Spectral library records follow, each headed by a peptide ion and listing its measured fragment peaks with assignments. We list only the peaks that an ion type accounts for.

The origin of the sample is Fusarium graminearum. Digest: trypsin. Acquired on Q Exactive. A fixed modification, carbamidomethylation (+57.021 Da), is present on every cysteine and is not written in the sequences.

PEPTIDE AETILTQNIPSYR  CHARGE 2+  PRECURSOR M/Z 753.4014
m/z 136.076: 66 <imm Y>, m/z 173.093: 136 <a2>, m/z 175.119: 155 <y1>, m/z 187.145: 196 <internal-TI-CO>, m/z 197.129: 72 <internal-TI-H2O>, m/z 201.088: 301 <b2>, m/z 215.140: 174 <internal-TI>, m/z 227.176: 38 <internal-IL>,
m/z 230.114: 43 <internal-TQ>, m/z 243.109: 27 <internal-QN>, m/z 284.125: 494 <b3-H2O>, m/z 302.135: 519 <b3>, m/z 321.156: 29 <y2-NH3>, m/z 328.224: 32 <internal-TIL>, m/z 338.183: 31 <y2>, m/z 343.201: 26 <internal-LTQ>,
m/z 387.225: 70 <a4>, m/z 397.209: 279 <b4-H2O>, m/z 415.219: 130 <b4>, m/z 425.216: 32 <y3>, m/z 457.240: 71 <internal-LTQN>, m/z 505.242: 150 <y4-NH3>, m/z 510.297: 28 <b5-H2O>, m/z 522.268: 999 <y4>,
m/z 528.306: 26 <b5>, m/z 537.287: 32 <y9-H2O++>, m/z 611.342: 30 <b6-H2O>, m/z 635.353: 166 <y5>, m/z 749.395: 283 <y6>, m/z 859.437: 29 <y7-H2O>, m/z 860.426: 70 <y7-NH3>, m/z 877.456: 335 <y7>,
m/z 960.491: 29 <y8-H2O>, m/z 961.476: 44 <y8-NH3>, m/z 978.503: 917 <y8>, m/z 1073.572: 56 <y9-H2O>, m/z 1091.588: 710 <y9>, m/z 1204.673: 94 <y10>, m/z 1305.722: 76 <y11>
Assignment confidence: very strong, 99%

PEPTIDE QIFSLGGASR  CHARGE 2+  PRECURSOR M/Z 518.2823
m/z 84.045: 105 <imm Q-NH3>, m/z 86.097: 727 <imm L/I>, m/z 101.072: 87 <a1>, m/z 120.081: 685 <imm F>, m/z 129.066: 131 <internal-GA>, m/z 158.093: 48 <y1-NH3>, m/z 173.129: 999 <internal-SL-CO>, m/z 175.120: 138 <y1>,
m/z 201.124: 292 <internal-SL>, m/z 207.113: 129 <internal-FS-CO>, m/z 214.156: 633 <a2>, m/z 217.099: 124 <internal-FS-H2O>, m/z 224.140: 236 <b2-H2O>, m/z 225.124: 49 <b2-NH3>, m/z 235.108: 80 <internal-FS>, m/z 242.150: 134 <b2>,
m/z 245.124: 74 <y2-NH3>, m/z 371.210: 57 <b3-H2O>, m/z 372.191: 54 <b3-NH3>, m/z 390.210: 114 <y4>, m/z 430.204: 51 <y5-NH3>, m/z 447.232: 764 <y5>, m/z 458.240: 36 <b4-H2O>, m/z 459.223: 55 <b4-NH3>,
m/z 509.279: 228 <parent-H2O++>, m/z 560.317: 283 <y6>, m/z 647.349: 502 <y7>, m/z 776.405: 48 <y8-H2O>, m/z 794.418: 896 <y8>
Assignment confidence: very strong, 99%

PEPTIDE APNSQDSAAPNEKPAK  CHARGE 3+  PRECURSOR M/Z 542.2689
m/z 129.103: 448 <y1-H2O>, m/z 130.086: 122 <y1-NH3>, m/z 131.082: 166 <internal-SA-CO>, m/z 141.102: 127 <a2>, m/z 147.113: 217 <y1>, m/z 159.076: 66 <internal-SA>, m/z 169.098: 82 <b2>, m/z 184.108: 63 <internal-PN-CO>,
m/z 203.068: 59 <internal-DS>, m/z 212.104: 237 <internal-PN>, m/z 218.151: 64 <y2>, m/z 230.113: 65 <internal-SAA>, m/z 240.134: 75 <internal-AAP>, m/z 299.136: 122 <internal-PNS>, m/z 315.204: 323 <y3>, m/z 341.146: 135 <internal-PNE>,
m/z 383.214: 118 <y7-H2O++>, m/z 392.223: 889 <y7++>, m/z 427.195: 136 <internal-PNSQ>, m/z 427.741: 83 <y8++>, m/z 443.295: 119 <y4>, m/z 469.241: 173 <internal-PNEK>, m/z 572.340: 129 <y5>, m/z 613.258: 156 <b6>,
m/z 682.282: 282 <b7-H2O>, m/z 683.271: 99 <b7-NH3>, m/z 686.383: 323 <y6>, m/z 700.287: 170 <b7>, m/z 753.318: 153 <b8-H2O>, m/z 771.332: 190 <b8>, m/z 783.438: 999 <y7>, m/z 854.477: 161 <y8>,
m/z 1012.541: 88 <y10>, m/z 1127.569: 112 <y11>
Assignment confidence: very strong, 99%

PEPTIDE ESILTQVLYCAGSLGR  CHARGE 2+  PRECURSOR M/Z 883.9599
m/z 175.118: 31 <y1>, m/z 197.128: 39 <internal-LT-H2O>, m/z 199.072: 107 <b2-H2O>, m/z 200.140: 30 <internal-QV-CO>, m/z 215.140: 48 <internal-LT>, m/z 217.083: 128 <b2>, m/z 228.134: 39 <internal-QV>, m/z 230.114: 82 <internal-TQ>,
m/z 232.140: 65 <y2>, m/z 312.156: 333 <b3-H2O>, m/z 325.186: 84 <internal-LTQ-H2O>, m/z 329.182: 36 <internal-TQV>, m/z 330.167: 215 <b3>, m/z 343.197: 32 <internal-LTQ>, m/z 345.224: 46 <y3>, m/z 415.256: 38 <a4>,
m/z 425.239: 86 <b4-H2O>, m/z 432.255: 58 <y4>, m/z 442.264: 46 <internal-LTQV>, m/z 443.255: 38 <b4>, m/z 489.280: 129 <y5>, m/z 526.288: 127 <b5-H2O>, m/z 544.298: 26 <b5>, m/z 560.317: 142 <y6>,
m/z 603.304: 30 <y11-H2O++>, m/z 654.348: 75 <b6-H2O>, m/z 672.360: 34 <b6>, m/z 703.323: 28 <y7-NH3>, m/z 720.348: 330 <y7>, m/z 753.411: 62 <b7-H2O>, m/z 996.495: 999 <y9>, m/z 1095.564: 539 <y10>,
m/z 1206.607: 62 <y11-NH3>, m/z 1223.625: 417 <y11>, m/z 1306.650: 34 <y12-H2O>, m/z 1324.671: 596 <y12>, m/z 1420.729: 36 <y13-NH3>, m/z 1437.760: 233 <y13>
Assignment confidence: very strong, 99%

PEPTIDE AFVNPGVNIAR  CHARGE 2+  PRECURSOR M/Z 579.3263
m/z 86.097: 85 <imm L/I>, m/z 87.056: 18 <imm N>, m/z 120.081: 379 <imm F>, m/z 129.103: 39 <internal-GV-CO>, m/z 155.081: 32 <internal-PG>, m/z 157.098: 18 <internal-GV>, m/z 175.120: 119 <y1>, m/z 186.124: 42 <internal-VN-CO>,
m/z 191.119: 505 <a2>, m/z 212.102: 18 <internal-NP>, m/z 214.119: 109 <internal-VN>, m/z 219.113: 617 <b2>, m/z 219.148: 36 <internal-FV-CO>, m/z 246.156: 39 <y2>, m/z 247.144: 25 <internal-FV>, m/z 254.151: 25 <internal-PGV>,
m/z 318.182: 99 <b3>, m/z 359.241: 28 <y3>, m/z 361.186: 30 <internal-FVN>, m/z 363.717: 309 <y7++>, m/z 368.192: 33 <internal-VNPG>, m/z 420.741: 24 <y8++>, m/z 432.227: 21 <b4>, m/z 456.255: 31 <y4-NH3>,
m/z 473.286: 86 <y4>, m/z 481.278: 23 <internal-PGVNI>, m/z 572.356: 44 <y5>, m/z 629.376: 171 <y6>, m/z 709.403: 43 <y7-NH3>, m/z 726.429: 999 <y7>, m/z 823.449: 33 <y8-NH3>, m/z 840.471: 392 <y8>,
m/z 939.539: 176 <y9>
Assignment confidence: very strong, 99%

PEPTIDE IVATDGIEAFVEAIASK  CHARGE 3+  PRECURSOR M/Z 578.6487
m/z 120.081: 999 <imm F>, m/z 129.103: 125 <y1-H2O>, m/z 143.118: 72 <internal-VA-CO>, m/z 147.113: 113 <y1>, m/z 171.113: 94 <internal-VA>, m/z 173.093: 139 <internal-AT>, m/z 185.129: 72 <internal-AI>, m/z 185.165: 572 <a2>,
m/z 191.118: 99 <internal-AF-CO>, m/z 201.088: 181 <internal-EA>, m/z 201.124: 75 <y4-NH3++>, m/z 213.160: 310 <b2>, m/z 219.114: 76 <internal-AF>, m/z 219.150: 174 <internal-FV-CO>, m/z 229.119: 150 <internal-VE>, m/z 234.146: 368 <y2>,
m/z 247.145: 72 <internal-FV>, m/z 274.104: 119 <internal-TDG>, m/z 284.198: 102 <b3>, m/z 286.141: 115 <internal-DGI>, m/z 296.161: 63 <internal-IEA-H2O>, m/z 300.157: 224 <internal-GIE>, m/z 305.183: 570 <y3>, m/z 314.173: 141 <internal-IEA>,
m/z 345.140: 173 <internal-ATDG>, m/z 371.193: 82 <internal-GIEA>, m/z 376.187: 74 <internal-FVE>, m/z 385.209: 73 <internal-EAIA>, m/z 387.188: 88 <internal-VATD>, m/z 413.240: 72 <internal-VEAI>, m/z 418.268: 243 <y4>, m/z 447.224: 194 <internal-EAFV>,
m/z 489.304: 428 <y5>, m/z 500.272: 82 <b5>, m/z 529.299: 97 <a6>, m/z 539.288: 171 <b6-H2O>, m/z 557.294: 215 <b6>, m/z 600.338: 166 <y6-H2O>, m/z 618.348: 848 <y6>, m/z 642.385: 74 <a7>,
m/z 652.367: 75 <b7-H2O>, m/z 670.380: 150 <b7>, m/z 717.417: 641 <y7>, m/z 781.413: 71 <b8-H2O>, m/z 799.418: 181 <b8>, m/z 864.484: 367 <y8>, m/z 870.462: 95 <b9>, m/z 935.522: 274 <y9>,
m/z 1064.560: 214 <y10>
Assignment confidence: very strong, 99%